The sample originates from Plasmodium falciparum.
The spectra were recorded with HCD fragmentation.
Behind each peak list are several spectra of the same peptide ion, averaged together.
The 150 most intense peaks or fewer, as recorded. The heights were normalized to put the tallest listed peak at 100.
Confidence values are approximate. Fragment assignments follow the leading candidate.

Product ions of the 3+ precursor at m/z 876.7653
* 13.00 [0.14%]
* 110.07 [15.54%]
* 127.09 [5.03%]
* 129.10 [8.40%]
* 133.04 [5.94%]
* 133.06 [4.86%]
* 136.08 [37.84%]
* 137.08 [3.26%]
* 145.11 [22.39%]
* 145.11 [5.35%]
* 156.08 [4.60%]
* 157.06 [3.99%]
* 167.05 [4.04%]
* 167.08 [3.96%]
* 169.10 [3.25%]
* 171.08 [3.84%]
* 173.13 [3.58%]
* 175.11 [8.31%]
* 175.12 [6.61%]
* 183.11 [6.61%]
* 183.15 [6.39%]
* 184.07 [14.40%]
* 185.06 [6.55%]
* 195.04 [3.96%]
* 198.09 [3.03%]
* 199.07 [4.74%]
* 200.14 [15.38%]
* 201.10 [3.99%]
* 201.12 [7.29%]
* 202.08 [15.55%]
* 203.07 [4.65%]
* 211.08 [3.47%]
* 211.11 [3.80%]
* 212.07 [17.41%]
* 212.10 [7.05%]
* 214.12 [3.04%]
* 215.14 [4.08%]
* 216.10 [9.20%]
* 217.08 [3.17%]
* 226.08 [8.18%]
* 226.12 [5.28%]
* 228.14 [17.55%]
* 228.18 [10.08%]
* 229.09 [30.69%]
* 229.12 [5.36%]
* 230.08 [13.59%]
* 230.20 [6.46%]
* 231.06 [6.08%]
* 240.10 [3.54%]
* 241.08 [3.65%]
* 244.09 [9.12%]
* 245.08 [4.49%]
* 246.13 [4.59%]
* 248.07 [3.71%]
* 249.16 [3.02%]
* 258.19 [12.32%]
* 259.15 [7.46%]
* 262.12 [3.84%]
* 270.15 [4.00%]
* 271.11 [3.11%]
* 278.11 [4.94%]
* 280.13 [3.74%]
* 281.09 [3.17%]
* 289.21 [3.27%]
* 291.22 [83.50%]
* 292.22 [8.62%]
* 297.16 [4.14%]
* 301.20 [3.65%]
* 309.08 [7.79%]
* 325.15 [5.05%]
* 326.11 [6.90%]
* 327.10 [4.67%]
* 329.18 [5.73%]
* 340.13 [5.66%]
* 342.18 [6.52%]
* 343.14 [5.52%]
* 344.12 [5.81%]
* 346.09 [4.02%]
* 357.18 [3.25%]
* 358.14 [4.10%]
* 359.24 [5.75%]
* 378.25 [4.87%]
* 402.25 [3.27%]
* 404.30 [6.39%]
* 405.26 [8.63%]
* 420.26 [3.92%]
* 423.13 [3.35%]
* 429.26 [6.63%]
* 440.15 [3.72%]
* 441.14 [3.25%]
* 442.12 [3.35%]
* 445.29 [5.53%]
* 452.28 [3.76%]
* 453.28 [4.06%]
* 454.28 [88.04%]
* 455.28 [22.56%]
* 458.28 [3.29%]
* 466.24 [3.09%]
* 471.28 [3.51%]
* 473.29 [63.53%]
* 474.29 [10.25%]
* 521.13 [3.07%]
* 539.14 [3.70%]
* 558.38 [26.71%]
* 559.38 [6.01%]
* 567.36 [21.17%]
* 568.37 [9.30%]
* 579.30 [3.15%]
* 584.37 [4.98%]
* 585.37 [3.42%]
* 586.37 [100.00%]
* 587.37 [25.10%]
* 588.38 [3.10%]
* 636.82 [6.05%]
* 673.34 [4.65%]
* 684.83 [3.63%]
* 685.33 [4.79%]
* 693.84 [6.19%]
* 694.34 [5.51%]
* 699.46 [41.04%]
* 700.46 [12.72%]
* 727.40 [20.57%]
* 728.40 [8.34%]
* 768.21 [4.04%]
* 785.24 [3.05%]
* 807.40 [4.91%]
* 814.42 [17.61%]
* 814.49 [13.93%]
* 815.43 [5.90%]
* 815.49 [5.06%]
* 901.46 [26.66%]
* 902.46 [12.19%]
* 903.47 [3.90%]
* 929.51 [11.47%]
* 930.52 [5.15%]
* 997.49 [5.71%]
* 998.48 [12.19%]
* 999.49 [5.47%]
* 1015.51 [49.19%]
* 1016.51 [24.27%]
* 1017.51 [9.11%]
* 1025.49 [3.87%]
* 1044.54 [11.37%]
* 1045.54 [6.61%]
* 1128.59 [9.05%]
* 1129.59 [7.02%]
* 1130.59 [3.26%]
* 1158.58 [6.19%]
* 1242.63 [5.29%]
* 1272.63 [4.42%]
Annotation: 291.22 (y1 +K(itraq4)), 454.28 (y2 +Y), 567.36 (y3 +I), 727.40 (y4 +C(cam)), 901.46 (y6 +SS), 1015.51 (y7 +N), 1128.59 (y8 +I), 1242.63 (y9 +N), 258.19 (b1 +(itraq4)-I), 359.24 (b2 +T), 473.29 (b3 +N), 586.37 (b4 +I), 699.46 (b5 +I), 814.49 (b6 +D), 929.51 (b7 +D), 1044.54 (b8 +D), 1158.58 (b9 +N), 1272.63 (b10 +N), 997.49 (y7-18), 998.48 (y7-17), 230.20 (a1), 445.29 (a3), 558.38 (a4), 1130.59 (a9), 184.07 (internal NS-18), 198.09 (internal TN-18), 200.14 (internal NI-28), 201.10 (internal NN-28), 201.12 (internal ID-28), 202.08 (internal NS), 203.07 (internal DD-28), 216.10 (internal TN), 228.14 (internal NI), 229.09 (internal NN), 229.12 (internal ID), 230.08 (internal DN), 231.06 (internal DD), 248.07 (internal SC(cam)), 329.18 (internal TNI), 342.18 (internal NNI), 343.14 (internal NNN), 344.12 (internal DNN), 346.09 (internal DDD), 133.04 (C(cam) immonium), 136.08 (Y immonium), 145.11 (cleaved tag), 137.08 (Y immonium+i), 292.22 (y1+i), 455.28 (y2+i), 474.29 (b3+i), 559.38 (a4+i), 568.37 (y3+i), 587.37 (b4+i), 588.38 (b4+2i), 700.46 (b5+i), 728.40 (y4+i), 815.49 (b6+i), 902.46 (y6+i), 903.47 (y6+2i), 930.52 (b7+i), 999.49 (y7-17+i), 1016.51 (y7+i), 1017.51 (y7+2i), 1045.54 (b8+i), 1129.59 (y8+i)
Peptide matches:
1. (itraq4)-ITNIIDDDNNNNINSSC(cam)IYK(itraq4), probability 99%
PTMs: an iTRAQ 4-plex tag on the N-terminus, carbamidomethylation on C17 and an iTRAQ 4-plex tag on K20; Formula: C104[13C]6H178N30[15N]2O40S; Monoisotopic mass: 2627.2741 Da; From protein: Putative histone-lysine N-methyltransferase 1 (SET1, C6KTD2); Position in protein: 1274-1293; Taxon: Plasmodium falciparum